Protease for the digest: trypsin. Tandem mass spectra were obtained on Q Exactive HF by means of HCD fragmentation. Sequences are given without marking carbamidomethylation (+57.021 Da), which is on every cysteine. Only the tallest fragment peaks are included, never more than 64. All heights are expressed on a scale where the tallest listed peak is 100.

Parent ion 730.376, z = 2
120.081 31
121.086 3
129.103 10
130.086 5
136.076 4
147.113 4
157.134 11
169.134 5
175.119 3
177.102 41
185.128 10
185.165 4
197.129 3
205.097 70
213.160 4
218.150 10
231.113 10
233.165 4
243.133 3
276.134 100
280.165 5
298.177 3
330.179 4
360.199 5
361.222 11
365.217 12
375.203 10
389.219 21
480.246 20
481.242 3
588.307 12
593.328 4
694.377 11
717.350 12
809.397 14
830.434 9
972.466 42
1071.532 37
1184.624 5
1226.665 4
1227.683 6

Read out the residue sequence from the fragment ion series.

The neutral mass is 1458.737 Da for the 2+ precursor at m/z 730.376.

In the y series, reading runs from the C-terminus and begins at water plus a proton (19.018):
y1 147.113: +128.095 = K
y2 218.150: +71.037 = A
y3 365.217: +147.067 = F
y4 480.246: +115.029 = D
y5 593.328: +113.082 = L/I
y6 694.377: +101.049 = T
y7 809.397: +115.020 = D
y8 972.466: +163.069 = Y
y9 1071.532: +99.066 = V
y10 1184.624: +113.092 = L/I
From the final y ion to the whole peptide (MH+): 275.12 = a gap that could be F + Q, or K + M(+15.99)

The b-ion series, read from the N-terminus, with a start of 1.007 (one proton):
b2 205.097: +204.090 = a gap that could be F + G
b3 276.134: +71.037 = A
b4 389.219: +113.085 = L/I

These singly charged ions give only part of the sequence: [gap 204.090]ALVYDTLDFAK. Mass does not tell L from I, so L stands for either.

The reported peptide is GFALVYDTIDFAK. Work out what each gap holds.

The gap of 204.090 is GF, calculated 204.090.
The whole peptide comes to 1458.739 Da, against 1458.737 measured.

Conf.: secure, 99%
Explained peaks: imm. F at 120.081 | imm. F isotope at 121.086 | y1-H2O at 129.103 | y1-NH3 at 130.086 | imm. Y at 136.076 | y1 at 147.113 | int AL-CO at 157.134 | a2 at 177.102 | int AL at 185.128 | int LV-CO at 185.165 | b2 at 205.097 | int LV at 213.160 | y2 at 218.150 | b3 at 276.134 | a4 at 361.222 | y3 at 365.217 | b4 at 389.219 | y4 at 480.246 | y5 at 593.328 | y6 at 694.377 | y7 at 809.397 | y8 at 972.466 | y9 at 1071.532 | y10 at 1184.624